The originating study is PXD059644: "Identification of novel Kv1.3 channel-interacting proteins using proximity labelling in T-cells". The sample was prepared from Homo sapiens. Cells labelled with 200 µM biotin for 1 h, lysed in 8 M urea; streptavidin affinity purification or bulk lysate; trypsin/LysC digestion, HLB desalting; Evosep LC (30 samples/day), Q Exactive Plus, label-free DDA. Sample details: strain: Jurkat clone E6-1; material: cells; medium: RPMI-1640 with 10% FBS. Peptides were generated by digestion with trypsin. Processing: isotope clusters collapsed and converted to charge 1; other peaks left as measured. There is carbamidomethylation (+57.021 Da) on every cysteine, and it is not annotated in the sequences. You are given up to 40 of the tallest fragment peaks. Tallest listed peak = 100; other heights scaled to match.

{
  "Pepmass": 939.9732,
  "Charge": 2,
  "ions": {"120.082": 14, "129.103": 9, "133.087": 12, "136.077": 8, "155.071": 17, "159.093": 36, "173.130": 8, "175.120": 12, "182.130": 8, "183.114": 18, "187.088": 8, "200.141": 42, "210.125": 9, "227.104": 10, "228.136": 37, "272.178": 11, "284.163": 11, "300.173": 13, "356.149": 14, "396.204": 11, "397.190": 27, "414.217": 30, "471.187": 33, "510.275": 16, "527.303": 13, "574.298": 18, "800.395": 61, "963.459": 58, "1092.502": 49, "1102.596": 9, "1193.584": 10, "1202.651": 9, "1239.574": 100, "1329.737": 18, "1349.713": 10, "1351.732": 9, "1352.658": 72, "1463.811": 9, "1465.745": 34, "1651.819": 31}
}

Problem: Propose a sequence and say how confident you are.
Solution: QVWLLFEYPESSGPAR
Confidence: 99%
Alternatives: n/a

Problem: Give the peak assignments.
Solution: 120.08 is imm F | 136.08 is imm Y | 159.09 is imm W | 175.12 is y1 | 200.14 is a2 | 210.13 is b2-H2O | 227.10 is int. PE | 228.14 is b2 | 272.18 is int. WL-CO | 300.17 is int. WL | 396.20 is b3-H2O | 397.19 is b3-NH3 | 414.22 is b3 | 510.28 is b4-NH3 | 527.30 is b4 | 574.30 is y6 | 800.40 is y8 | 963.46 is y9 | 1092.50 is y10 | 1239.57 is y11 | 1352.66 is y12 | 1465.75 is y13 | 1651.82 is y14

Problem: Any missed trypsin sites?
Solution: None were missed.

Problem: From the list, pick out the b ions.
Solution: b2, b3 and b4.

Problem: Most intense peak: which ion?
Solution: m/z 1239.574: y11, the last 11 residues (FEYPESSGPAR), charge 1+.